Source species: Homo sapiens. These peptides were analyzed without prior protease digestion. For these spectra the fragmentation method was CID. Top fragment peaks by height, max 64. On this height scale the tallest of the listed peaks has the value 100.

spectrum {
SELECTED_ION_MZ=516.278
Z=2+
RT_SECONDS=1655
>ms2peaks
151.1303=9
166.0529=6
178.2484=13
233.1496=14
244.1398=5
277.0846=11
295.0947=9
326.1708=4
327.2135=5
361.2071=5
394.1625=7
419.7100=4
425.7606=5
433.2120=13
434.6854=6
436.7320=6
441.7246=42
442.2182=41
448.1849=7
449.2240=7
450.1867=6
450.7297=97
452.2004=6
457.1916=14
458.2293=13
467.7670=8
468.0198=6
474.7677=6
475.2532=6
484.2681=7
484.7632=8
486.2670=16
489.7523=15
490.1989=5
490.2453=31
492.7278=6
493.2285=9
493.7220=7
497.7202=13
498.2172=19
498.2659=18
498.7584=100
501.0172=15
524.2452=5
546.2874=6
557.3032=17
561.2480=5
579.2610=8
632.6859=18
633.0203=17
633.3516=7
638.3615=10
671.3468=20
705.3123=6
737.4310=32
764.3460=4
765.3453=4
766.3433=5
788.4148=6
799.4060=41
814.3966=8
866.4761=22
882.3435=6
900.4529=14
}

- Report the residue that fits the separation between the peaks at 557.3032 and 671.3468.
  It works out to 114.0436, which fits asparagine (N) (residue mass 114.0429).

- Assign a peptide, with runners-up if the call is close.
  SRLEANQTL
Confidence in the match: almost certain, 99%

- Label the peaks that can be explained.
  y_2: 233.1496
y_3: 361.2071
y_4: 475.2532
y_5: 546.2874
y_7: 788.4148
b_2: 244.1398
b_4: 486.2670
b_5: 557.3032
b_6: 671.3468
b_7: 799.4060
b_8: 900.4529
b_8++: 450.7297
y_4-NH3: 458.2293
b_8-H2O++: 441.7246
b_8-NH3++: 442.2182

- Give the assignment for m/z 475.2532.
  That's y_4 at m/z 475.2532, in other words the last 4 residues (NQTL), charge 1+.

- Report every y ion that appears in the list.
  y2, y3, y4, y5 and y7.

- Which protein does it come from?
  Protein Atg16l2 (ATG16L2, Q8NAA4), residues 368 to 376.